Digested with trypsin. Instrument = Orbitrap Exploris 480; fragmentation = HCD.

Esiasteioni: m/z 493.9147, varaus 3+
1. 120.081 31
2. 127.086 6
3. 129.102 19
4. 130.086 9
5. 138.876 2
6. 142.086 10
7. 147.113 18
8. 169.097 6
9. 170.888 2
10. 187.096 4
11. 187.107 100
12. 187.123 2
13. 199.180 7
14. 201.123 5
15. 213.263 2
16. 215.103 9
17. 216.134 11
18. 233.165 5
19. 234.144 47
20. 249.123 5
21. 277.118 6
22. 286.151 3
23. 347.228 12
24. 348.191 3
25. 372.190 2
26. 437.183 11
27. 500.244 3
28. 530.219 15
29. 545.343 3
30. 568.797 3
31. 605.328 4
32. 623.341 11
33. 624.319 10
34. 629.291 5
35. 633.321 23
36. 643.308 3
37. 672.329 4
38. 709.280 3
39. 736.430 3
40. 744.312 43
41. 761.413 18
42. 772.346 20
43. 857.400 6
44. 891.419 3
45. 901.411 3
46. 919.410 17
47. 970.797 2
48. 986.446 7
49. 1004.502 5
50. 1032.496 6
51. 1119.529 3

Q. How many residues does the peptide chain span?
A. It has 12 residues.

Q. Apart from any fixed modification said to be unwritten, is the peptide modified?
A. No modification to report.

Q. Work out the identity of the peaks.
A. 147.113 is y1 +K, 234.144 is y2 +S, 347.228 is y3 +I, 623.341 is y5 +EF, 736.430 is y6 +I, 568.797 is y9^2+ +RED, 633.321 is y10^2+ +E, 215.103 is b2 +DV, 500.244 is b4 +ER, 629.291 is b5 +E, 744.312 is b6 +D, 857.400 is b7 +I, 986.446 is b8 +E, 129.102 is y1-18, 130.086 is y1-17, 216.134 is y2-18, 605.328 is y5-18, 624.319 is y10-18^2+, 187.107 is a2, 201.123 is IS internal, 249.123 is EF-28 internal, 277.118 is EF internal, 286.151 is ER internal, 348.191 is FIS internal, 530.219 is ERED internal, 120.081 is imm(F)

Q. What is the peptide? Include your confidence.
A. DVEREDIEFISK [0.99]

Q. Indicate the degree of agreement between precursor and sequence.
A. The computed m/z is 493.9157; the error is therefore -2.0 ppm.

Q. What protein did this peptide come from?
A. T-complex protein 1 subunit delta (AXG93_2891s1650, A0A176WLU2), residues 323 to 334; the same sequence is also encoded elsewhere (other genes: 1).

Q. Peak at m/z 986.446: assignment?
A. The peak at m/z 986.446 is assigned to b8, which represents the first 8 residues (DVEREDIE), charge 1+.

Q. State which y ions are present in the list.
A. y1, y2, y3, y5, y6, y9 and y10.